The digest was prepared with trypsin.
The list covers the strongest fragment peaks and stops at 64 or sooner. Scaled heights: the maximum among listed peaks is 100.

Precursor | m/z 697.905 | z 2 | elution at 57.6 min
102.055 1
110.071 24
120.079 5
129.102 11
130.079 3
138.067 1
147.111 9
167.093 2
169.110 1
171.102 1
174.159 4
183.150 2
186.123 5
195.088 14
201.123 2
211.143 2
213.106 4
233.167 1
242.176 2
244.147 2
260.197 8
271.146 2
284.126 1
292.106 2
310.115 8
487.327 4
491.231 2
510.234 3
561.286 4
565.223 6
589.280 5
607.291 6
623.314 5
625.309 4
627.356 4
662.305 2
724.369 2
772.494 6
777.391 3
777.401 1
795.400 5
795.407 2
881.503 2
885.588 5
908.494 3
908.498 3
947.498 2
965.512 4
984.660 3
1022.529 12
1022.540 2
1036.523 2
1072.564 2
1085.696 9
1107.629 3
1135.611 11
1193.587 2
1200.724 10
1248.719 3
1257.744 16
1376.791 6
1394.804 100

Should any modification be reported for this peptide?
Yes, record deamidation on N3.

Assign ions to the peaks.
{"110.071": "immonium H", "129.102": "y(1)-H2O+", "147.111": "y(1)+", "167.093": "a(2)+", "195.088": "b(2)+", "201.123": "int TV", "260.197": "y(2)+", "292.106": "b(3)-H2O+", "310.115": "b(3)+", "487.327": "y(5)+", "510.234": "b(5)+", "623.314": "b(6)+", "724.369": "b(7)+", "772.494": "y(8)+", "777.391": "b(8)-H2O+", "795.400": "b(8)+", "885.588": "y(9)+", "908.494": "b(9)+", "947.498": "b(10)-H2O+", "965.512": "b(10)+", "984.660": "y(10)+", "1022.529": "b(11)+", "1085.696": "y(11)+", "1135.611": "b(12)+", "1200.724": "y(12)+", "1248.719": "b(13)+", "1257.744": "y(13)+", "1394.804": "p+"}

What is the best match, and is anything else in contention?
HGN[+0.9840]TVLTALGGILK
Est. probability: 99%

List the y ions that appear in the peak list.
y1, y2, y5, y8, y9, y10, y11, y12 and y13.